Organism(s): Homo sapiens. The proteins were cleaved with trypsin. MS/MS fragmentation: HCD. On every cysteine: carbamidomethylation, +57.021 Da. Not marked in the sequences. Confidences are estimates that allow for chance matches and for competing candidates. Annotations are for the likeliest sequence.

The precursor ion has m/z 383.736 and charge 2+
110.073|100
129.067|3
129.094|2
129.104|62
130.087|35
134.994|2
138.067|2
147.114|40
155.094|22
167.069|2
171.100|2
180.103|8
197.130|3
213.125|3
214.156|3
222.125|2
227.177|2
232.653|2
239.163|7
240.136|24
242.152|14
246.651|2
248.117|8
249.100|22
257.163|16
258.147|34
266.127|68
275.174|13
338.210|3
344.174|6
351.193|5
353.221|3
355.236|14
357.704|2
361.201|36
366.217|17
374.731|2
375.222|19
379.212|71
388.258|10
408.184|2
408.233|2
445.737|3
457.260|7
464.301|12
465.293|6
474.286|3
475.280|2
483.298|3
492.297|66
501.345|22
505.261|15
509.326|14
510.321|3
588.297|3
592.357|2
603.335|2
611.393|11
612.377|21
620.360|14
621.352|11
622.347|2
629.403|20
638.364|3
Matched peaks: y1 +K = 147.114, y2 +Q = 275.174, y3 +L = 388.258, y4 +L = 501.345, y5 +Q = 629.403, b2 +HQ = 266.127, b3 +L = 379.212, b4 +L = 492.297, b4 2+ = 246.651, b5 +Q = 620.360, y1-H2O = 129.104, y1-NH3 = 130.087, y2-H2O = 257.163, y2-NH3 = 258.147, y5-NH3 = 612.377, b2-H2O = 248.117, b2-NH3 = 249.100, b3-H2O = 361.201, b4-H2O = 474.286, b5-NH3 = 603.335, a4 = 464.301, a5 = 592.357, precursor-H2O 2+ = 374.731, precursor-NH3 2+ = 375.222, int QL-CO = 214.156, int LL = 227.177, int QL = 242.152, int QLL = 355.236, int QLLQ = 483.298, immonium H = 110.073
What it could be:
1. HQLLQK - 0.99
Explained intensity: 79%
Protein match: Protein Mis18-alpha (MIS18A, Q9NYP9)
Residues: 42-47
Organism: Homo sapiens